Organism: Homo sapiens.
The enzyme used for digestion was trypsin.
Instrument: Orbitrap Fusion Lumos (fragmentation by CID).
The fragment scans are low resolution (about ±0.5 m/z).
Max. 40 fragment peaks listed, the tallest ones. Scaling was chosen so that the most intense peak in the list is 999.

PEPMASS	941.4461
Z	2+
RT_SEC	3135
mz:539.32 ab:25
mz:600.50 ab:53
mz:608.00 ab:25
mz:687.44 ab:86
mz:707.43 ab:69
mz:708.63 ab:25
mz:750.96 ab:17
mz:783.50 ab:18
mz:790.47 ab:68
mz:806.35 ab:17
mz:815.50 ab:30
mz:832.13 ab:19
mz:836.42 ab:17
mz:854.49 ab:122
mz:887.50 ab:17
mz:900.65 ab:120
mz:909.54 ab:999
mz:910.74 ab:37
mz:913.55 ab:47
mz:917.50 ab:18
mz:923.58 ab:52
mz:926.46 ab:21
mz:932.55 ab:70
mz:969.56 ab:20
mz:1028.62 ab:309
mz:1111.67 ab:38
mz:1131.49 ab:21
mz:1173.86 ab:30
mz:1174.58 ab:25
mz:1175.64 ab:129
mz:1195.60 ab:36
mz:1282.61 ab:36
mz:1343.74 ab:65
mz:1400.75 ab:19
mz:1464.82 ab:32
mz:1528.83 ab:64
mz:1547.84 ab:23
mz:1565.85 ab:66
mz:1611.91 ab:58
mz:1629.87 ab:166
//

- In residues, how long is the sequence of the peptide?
  Peptide length = 15 residues.

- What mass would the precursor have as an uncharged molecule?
  1880.878 Da, obtained as 2 × (m/z − 1.00728).

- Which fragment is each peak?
  y5 (539.32), y7 (707.43), y8 (854.49), y11 (1195.60), y12 (1282.61), b3 (600.50), b4 (687.44), b6 (913.55), b7 (1028.62), b8 (1175.64), b10 (1343.74), b11 (1400.75), b12 (1528.83), b13 (1629.87), y8-H2O (836.42), b13-H2O (1611.91), parent-H2O^2 (932.55), y7 M+1 (708.63)

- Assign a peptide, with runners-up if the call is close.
  * (tmt)-LQESPEDM(ox)PAGQTPH (99%)

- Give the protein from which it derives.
  DNA replication licensing factor MCM4 (MCM4, P33991), residues 354 to 368.

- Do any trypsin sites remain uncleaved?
  None.